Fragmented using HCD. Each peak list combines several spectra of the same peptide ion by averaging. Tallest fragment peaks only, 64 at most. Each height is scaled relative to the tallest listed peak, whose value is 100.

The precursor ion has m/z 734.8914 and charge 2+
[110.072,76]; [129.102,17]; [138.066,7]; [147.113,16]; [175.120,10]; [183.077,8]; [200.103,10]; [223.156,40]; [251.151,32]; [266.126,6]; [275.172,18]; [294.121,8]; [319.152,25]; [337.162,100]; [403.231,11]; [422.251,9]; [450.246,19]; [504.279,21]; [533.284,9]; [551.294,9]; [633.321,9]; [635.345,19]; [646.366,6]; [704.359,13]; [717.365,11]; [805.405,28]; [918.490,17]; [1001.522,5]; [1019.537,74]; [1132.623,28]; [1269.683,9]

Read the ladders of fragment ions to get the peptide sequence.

The precursor sits at m/z 734.8914 with charge 2+, so the neutral mass is 1467.768 Da.

y ions in order from the C-terminus, measured from water plus a proton (19.018):
y1 147.113: +128.095 = K
y 275.172: +128.059 = a gap consistent with Q, or A + G
y 403.231: +128.059 = Q
y 504.279: +101.048 = T
y 633.321: +129.042 = E
y 704.359: +71.038 = A
y 805.405: +101.046 = T
y 918.490: +113.085 = L/I
y 1019.537: +101.047 = T
y 1132.623: +113.086 = L/I
y 1269.683: +137.060 = H
MH+ minus the last y ion: 199.09 = a gap consistent with A + Q

b series, N-terminal end first, starting from the mass of a proton (1.007):
b2 200.103: +199.096 = a gap consistent with A + Q
b3 337.162: +137.059 = H
b4 450.246: +113.084 = L/I
b5 551.294: +101.048 = T

From these steps alone: {199.096}HLTLTAETQ{128.059}K. Any L could be I.

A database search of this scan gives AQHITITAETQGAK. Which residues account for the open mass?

The gap of 199.096 is AQ, calculated 199.096.
The gap of 128.059 is GA, calculated 128.059.
Its calculated mass is 1467.768 Da, and the precursor gives 1467.768.

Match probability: 99%
Explained peaks: 110.07 (Imm-H); 129.10 (y1-H2O+); 147.11 (y1+); 183.08 (b2-NH3+); 200.10 (b2+); 223.16 (internal-HI-CO); 251.15 (internal-HI); 266.13 (internal-QH); 275.17 (y3+); 319.15 (b3-H2O+); 337.16 (b3+); 403.23 (y4+); 422.25 (a4+); 450.25 (b4+); 504.28 (y5+); 533.28 (b5-H2O+); 551.29 (b5+); 633.32 (y6+); 635.35 (y12++); 646.37 (b6-H2O+); 704.36 (y7+); 805.41 (y8+); 918.49 (y9+); 1001.52 (y10-H2O+); 1019.54 (y10+); 1132.62 (y11+); 1269.68 (y12+)